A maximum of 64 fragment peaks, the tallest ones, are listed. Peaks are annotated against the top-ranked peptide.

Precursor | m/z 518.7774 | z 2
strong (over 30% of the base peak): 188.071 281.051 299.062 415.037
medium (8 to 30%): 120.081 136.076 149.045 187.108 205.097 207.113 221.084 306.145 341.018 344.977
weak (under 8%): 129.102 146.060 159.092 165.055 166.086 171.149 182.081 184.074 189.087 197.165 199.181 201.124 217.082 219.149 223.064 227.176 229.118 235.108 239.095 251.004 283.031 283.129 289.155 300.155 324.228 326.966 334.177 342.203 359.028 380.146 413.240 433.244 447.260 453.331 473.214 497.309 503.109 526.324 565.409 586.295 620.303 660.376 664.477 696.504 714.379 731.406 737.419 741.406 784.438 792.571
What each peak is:
mz,ion
136.08,imm. Y
159.09,imm. W
205.10,y1
207.11,a2
235.11,b2
306.15,y2
334.18,b3
433.24,b4
473.21,y4-H2O
586.30,y5-H2O
660.38,b6
714.38,b7-NH3
731.41,b7
784.44,y7-H2O
Best match: YAVVLNATW, 99%
Molecular formula: C50H73N11O13; Mass error: +1.3 ppm; Matched intensity: 16%; Backbone bonds with an ion: 6 of 8; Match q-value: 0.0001; Source protein: Stearoyl-CoA desaturase (SCD, O00767); Protein's organism: Homo sapiens; Order not shown by the fragments: Y1-A2, L5-N6

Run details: Organism(s): Homo sapiens. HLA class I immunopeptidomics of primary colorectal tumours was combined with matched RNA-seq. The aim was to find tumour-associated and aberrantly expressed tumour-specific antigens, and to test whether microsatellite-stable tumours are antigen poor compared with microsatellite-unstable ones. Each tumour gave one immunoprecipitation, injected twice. Sample conditions: material: primary tumor tissue (colon); clinical group: colorectal adenocarcinoma; extract: HLA class I peptides (W6/32 immunoprecipitation). The peptides were measured without protease digestion. Note that the instrument was Orbitrap Ascend.